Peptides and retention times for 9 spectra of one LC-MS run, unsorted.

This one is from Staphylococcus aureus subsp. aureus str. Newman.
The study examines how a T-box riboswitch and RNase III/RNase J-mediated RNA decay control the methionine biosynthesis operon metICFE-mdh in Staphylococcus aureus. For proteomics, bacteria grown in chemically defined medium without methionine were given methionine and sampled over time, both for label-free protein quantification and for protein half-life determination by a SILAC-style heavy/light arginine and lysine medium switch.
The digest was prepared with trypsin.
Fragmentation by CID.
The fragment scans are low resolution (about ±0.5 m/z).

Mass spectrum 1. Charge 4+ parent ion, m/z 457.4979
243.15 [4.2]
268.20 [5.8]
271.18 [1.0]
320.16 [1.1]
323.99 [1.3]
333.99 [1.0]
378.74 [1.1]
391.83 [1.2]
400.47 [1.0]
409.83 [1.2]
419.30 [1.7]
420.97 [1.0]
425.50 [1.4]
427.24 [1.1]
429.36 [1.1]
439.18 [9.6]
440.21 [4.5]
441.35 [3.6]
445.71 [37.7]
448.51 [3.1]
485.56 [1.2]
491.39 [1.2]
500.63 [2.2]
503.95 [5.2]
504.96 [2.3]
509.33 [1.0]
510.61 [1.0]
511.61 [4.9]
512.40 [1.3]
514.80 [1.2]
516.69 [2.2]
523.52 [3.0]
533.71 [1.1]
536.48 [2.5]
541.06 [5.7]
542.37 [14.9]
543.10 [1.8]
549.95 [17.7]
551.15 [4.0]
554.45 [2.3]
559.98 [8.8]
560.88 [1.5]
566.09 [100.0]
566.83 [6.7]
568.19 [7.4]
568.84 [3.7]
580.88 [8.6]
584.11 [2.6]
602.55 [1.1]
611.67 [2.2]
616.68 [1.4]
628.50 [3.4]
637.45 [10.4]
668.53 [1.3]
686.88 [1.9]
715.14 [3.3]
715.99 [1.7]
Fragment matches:
  268.20 y2
  523.52 y9++
  542.37 y14+++
  566.09 y15+++
  580.88 y10++
  637.45 y11++
Top candidate: MADHVIDNLGDK(+8)LELK(+8)
Match confidence: confident
Could also be: none
Eluted at 89.5 min

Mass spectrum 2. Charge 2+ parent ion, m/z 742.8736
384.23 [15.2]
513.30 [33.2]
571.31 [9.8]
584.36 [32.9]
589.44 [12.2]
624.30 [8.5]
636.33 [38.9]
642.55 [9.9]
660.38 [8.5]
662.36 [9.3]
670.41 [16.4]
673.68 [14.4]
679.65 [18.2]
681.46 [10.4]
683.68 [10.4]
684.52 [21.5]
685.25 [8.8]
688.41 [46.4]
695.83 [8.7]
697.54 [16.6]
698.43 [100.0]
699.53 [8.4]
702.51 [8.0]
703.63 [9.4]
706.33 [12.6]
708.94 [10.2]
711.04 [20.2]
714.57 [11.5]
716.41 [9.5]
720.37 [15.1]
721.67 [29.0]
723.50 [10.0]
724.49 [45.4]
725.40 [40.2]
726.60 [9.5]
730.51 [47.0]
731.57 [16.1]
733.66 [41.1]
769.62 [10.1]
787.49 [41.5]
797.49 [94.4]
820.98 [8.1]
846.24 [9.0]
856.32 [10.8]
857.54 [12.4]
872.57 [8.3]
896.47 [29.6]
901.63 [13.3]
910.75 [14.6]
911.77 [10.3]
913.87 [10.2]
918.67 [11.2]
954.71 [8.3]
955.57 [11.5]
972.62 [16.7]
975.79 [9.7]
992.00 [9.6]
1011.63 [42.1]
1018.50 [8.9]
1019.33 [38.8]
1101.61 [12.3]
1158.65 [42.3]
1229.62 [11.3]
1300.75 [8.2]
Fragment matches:
  384.23 y3
  513.30 y4
  571.31 b6-H2O
  584.36 y5
  589.44 b6
  636.33 y11++
  660.38 a7
  670.41 b7-H2O
  688.41 b7
  698.43 y6
  699.53 y6 isotope
  714.57 y13++
  733.66 precursor-H2O++
  787.49 b8
  797.49 y7
  896.47 y8
  901.63 b9
  955.57 b10-NH3
  972.62 b10
  1011.63 y9
  1101.61 b11
  1158.65 y10
  1229.62 b12
  1300.75 b13
Top candidate: GGVIM(ox)DVVNAEQAR(+10)
Match confidence: confident
Could also be: none
Eluted at 80.3 min

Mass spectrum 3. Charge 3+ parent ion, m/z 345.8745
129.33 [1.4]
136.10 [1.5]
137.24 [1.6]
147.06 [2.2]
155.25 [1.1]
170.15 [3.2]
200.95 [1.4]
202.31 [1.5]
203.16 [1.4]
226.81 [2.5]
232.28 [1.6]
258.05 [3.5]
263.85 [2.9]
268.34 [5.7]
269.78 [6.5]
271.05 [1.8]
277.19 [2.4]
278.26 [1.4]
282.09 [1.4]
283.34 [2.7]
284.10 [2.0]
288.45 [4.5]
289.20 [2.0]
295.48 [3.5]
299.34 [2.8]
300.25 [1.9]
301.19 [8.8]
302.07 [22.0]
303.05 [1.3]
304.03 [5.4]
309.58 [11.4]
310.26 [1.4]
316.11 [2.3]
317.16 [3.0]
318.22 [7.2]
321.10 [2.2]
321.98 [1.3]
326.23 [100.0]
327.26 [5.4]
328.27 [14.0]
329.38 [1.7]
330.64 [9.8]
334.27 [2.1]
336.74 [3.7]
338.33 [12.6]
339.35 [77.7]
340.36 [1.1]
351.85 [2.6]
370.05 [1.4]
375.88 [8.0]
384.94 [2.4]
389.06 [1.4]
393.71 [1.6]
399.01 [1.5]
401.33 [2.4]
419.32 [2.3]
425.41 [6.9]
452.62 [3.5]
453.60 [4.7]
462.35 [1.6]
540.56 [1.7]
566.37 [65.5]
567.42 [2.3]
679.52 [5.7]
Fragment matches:
  226.81 y4++
  268.34 y2
  283.34 y5++
  334.27 b3
  339.35 y3
  351.85 y6++
  384.94 b7++
  425.41 y7++
  566.37 b5-H2O
  567.42 b5-H2O isotope
Top candidate: EGFHILAIK(+8)
Match confidence: confident
Could also be: none
Eluted at 79.8 min

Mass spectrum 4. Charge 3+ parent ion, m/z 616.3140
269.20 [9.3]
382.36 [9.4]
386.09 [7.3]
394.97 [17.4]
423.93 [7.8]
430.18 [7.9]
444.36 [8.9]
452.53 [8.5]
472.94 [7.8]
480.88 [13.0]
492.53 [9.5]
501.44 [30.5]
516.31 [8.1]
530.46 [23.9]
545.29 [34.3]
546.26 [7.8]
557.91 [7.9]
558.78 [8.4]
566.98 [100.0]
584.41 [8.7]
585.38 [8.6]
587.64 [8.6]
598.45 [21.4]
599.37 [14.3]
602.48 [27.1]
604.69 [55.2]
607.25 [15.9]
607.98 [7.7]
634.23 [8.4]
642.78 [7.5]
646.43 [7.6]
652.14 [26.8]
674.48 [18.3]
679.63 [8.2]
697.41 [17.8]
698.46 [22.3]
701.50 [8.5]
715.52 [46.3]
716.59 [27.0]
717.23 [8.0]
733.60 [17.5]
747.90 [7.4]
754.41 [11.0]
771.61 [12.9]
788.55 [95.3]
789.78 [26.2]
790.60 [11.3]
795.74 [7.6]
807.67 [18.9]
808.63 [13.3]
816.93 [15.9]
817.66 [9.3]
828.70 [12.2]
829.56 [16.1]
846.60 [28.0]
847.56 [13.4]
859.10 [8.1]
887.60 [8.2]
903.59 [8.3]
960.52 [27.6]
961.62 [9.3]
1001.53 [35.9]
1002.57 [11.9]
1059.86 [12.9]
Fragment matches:
  269.20 y2
  382.36 y3
  394.97 y6++
  423.93 b7++
  452.53 b8++
  472.94 y8++
  480.88 b9++
  501.44 y9++
  530.46 b10++
  545.29 y4
  546.26 y4 isotope
  557.91 y10-H2O++
  566.98 y10++
  584.41 b5-H2O
  587.64 b11++
  602.48 b5
  642.78 b12-H2O++
  652.14 b12++
  674.48 y5
  697.41 b6-H2O
  698.46 b6-NH3
  715.52 b6
  733.60 b13++
  788.55 y6
  816.93 y14++
  829.56 b7-NH3
  846.60 b7
  847.56 b7 isotope
  887.60 y7
  903.59 b8
  960.52 b9
  961.62 b9 isotope
  1001.53 y9
  1002.57 y9 isotope
Top candidate: LTSNWLMGGVNEYLNK(+8)
Match confidence: confident
Could also be: none
Eluted at 122.7 min

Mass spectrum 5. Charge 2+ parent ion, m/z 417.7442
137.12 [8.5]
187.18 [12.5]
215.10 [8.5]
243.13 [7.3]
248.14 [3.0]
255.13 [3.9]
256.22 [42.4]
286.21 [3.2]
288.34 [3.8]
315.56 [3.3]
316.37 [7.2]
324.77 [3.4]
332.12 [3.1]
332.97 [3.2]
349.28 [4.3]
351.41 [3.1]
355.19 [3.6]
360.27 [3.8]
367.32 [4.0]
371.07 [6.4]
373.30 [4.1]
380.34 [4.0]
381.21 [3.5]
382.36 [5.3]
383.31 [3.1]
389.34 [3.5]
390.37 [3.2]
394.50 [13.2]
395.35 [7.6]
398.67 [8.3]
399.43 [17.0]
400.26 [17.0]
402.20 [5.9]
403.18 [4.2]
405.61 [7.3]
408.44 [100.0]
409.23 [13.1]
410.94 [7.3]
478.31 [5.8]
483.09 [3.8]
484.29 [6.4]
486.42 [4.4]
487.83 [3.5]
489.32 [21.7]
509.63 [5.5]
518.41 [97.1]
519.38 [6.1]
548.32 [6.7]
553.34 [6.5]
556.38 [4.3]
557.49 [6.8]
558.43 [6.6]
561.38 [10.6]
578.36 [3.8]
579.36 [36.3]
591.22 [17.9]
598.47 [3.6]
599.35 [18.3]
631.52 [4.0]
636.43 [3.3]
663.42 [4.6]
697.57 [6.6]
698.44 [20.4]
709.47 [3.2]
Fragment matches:
  256.22 y2
  351.41 b3
  408.44 precursor-H2O++
  484.29 y4
  561.38 b5-H2O
  579.36 b5
  599.35 y5
  698.44 y6
Top candidate: K(+8)VDLDAR(+10)
Match confidence: confident
Could also be: none
Eluted at 24.3 min

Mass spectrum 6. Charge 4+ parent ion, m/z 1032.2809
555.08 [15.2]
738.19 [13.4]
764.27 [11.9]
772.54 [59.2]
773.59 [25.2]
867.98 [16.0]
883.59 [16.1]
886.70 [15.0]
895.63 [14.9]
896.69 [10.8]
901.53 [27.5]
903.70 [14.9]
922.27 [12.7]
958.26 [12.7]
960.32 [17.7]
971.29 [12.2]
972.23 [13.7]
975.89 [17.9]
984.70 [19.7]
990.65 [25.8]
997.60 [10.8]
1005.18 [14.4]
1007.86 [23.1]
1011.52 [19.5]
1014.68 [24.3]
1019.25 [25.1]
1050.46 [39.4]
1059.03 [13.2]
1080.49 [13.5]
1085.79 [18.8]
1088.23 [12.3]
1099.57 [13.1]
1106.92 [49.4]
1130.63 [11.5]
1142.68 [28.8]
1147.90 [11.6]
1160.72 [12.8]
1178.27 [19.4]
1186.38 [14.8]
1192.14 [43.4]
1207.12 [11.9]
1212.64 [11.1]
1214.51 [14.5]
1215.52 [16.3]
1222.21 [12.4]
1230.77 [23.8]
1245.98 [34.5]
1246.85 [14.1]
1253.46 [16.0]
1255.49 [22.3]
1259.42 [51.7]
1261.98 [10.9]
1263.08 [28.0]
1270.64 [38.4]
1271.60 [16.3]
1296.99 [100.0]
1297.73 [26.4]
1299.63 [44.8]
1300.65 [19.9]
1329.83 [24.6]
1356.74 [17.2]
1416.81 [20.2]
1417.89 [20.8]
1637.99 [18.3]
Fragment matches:
  772.54 y6
  773.59 y6 isotope
  883.59 y7-H2O
  895.63 b8
  896.69 b8 isotope
  901.53 y7
  958.26 y18++
  997.60 y8-NH3
  1014.68 y8
  1050.46 b19++
  1085.79 y9
  1106.92 b20++
  1259.42 y35+++
  1261.98 b24-H2O++
  1270.64 b36+++ or b24++
  1296.99 y36+++
  1299.63 b25++
  1329.83 y11
  1416.81 y12
  1417.89 y12 isotope
  1637.99 b15
Top candidate: THLSDLDIANQSTLQPIK(+8)DIAASVGISEDALEPYGHYK(+8)
Match confidence: confident
Could also be: none
Eluted at 139.6 min

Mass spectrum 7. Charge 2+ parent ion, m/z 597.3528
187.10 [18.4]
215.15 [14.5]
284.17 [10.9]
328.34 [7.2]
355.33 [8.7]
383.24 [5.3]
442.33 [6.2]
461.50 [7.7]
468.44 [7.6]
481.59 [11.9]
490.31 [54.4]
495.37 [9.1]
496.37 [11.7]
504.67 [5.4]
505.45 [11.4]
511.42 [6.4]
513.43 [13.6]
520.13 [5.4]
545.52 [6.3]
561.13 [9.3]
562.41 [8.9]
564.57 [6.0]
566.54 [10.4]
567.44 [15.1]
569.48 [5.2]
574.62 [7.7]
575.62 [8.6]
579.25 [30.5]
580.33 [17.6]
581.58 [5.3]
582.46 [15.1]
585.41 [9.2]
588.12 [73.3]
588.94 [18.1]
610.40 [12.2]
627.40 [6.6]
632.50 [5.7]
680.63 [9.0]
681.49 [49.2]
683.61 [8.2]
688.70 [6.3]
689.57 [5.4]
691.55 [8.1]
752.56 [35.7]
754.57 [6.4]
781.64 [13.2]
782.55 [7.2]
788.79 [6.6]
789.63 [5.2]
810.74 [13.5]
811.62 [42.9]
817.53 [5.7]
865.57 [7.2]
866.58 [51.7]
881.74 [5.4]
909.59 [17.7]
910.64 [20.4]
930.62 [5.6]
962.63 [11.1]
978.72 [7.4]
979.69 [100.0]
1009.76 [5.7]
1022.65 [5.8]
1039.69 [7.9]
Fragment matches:
  187.10 a2
  215.15 b2
  328.34 b3
  442.33 b4
  490.31 y9++
  495.37 b5-H2O
  496.37 y4
  513.43 b5
  567.44 b6-NH3
  588.12 precursor-H2O++
  610.40 y5
  681.49 y6
  752.56 y7
  866.58 y8
  909.59 b9-NH3
  962.63 y9-NH3
  979.69 y9
  1022.65 b10-NH3
  1039.69 b10
Top candidate: TILNAANEVIK(+8)
Match confidence: confident
Could also be: none
Eluted at 75.5 min

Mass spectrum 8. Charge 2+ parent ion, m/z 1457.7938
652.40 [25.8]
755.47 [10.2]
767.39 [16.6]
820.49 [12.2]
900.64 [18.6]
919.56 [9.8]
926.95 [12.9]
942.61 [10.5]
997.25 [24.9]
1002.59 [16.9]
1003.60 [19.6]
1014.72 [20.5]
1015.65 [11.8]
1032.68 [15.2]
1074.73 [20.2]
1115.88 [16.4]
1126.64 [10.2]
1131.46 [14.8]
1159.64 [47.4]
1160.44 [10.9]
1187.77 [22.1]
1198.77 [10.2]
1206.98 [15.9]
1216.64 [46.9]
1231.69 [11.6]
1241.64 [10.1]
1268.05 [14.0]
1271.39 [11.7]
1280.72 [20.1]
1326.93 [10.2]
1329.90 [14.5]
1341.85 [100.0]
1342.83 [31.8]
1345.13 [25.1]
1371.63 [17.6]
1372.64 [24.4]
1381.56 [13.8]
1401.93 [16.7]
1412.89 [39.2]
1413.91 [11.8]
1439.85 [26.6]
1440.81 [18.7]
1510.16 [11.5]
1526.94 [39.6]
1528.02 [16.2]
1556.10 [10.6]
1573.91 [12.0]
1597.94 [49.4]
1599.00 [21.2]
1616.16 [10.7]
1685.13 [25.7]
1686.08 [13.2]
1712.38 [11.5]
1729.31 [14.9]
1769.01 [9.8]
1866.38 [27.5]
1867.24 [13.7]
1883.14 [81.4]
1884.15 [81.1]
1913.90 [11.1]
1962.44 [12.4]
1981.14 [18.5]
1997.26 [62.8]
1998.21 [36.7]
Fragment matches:
  652.40 y6
  755.47 b7
  767.39 y7
  1002.59 y9
  1032.68 b9
  1074.73 b20++
  1115.88 y10
  1159.64 y22++
  1216.64 y23++
  1271.39 y24-H2O++
  1341.85 y12
  1342.83 y12 isotope
  1412.89 y13
  1413.91 y13 isotope
  1526.94 y14
  1528.02 y14 isotope
  1573.91 b15
  1597.94 y15
  1599.00 y15 isotope
  1685.13 y16
  1686.08 y16 isotope
  1769.01 y17-NH3
  1883.14 y18
  1884.15 y18 isotope
  1997.26 y19
  1998.21 y19 isotope
Top candidate: IIEQIGTYNPTSANAPEIK(+8)VDEALALK(+8)
Match confidence: confident
Could also be: none
Eluted at 111.2 min

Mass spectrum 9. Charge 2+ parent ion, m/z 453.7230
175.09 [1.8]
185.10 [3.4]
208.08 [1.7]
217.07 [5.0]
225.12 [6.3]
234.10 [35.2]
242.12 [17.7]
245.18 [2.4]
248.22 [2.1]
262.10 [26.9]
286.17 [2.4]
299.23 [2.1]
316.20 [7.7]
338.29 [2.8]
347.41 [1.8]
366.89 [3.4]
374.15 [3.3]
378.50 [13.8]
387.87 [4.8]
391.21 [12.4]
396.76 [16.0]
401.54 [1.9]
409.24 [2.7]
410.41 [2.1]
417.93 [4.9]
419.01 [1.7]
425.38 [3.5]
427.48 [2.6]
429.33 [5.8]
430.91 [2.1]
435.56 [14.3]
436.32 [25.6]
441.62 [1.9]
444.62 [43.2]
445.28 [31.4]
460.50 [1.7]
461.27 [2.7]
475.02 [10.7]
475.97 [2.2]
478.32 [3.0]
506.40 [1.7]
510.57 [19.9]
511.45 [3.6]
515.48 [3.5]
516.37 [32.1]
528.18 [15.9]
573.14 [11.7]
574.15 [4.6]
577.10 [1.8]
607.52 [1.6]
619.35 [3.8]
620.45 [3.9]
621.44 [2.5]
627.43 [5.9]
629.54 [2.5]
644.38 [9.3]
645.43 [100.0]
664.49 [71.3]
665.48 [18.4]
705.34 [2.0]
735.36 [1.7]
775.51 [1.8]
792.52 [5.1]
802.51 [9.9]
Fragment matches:
  185.10 y1
  234.10 a2
  245.18 b2-NH3
  262.10 b2
  299.23 y2-NH3
  316.20 y2
  374.15 b3-NH3
  391.21 b3
  396.76 y6++
  429.33 y3
  444.62 precursor-H2O++
  461.27 b4-NH3
  478.32 b4
  516.37 y4
  627.43 y5-H2O
  645.43 y5
  792.52 y6
Top candidate: NFESLMR(+10)
Match confidence: confident
Could also be: none
Eluted at 69.7 min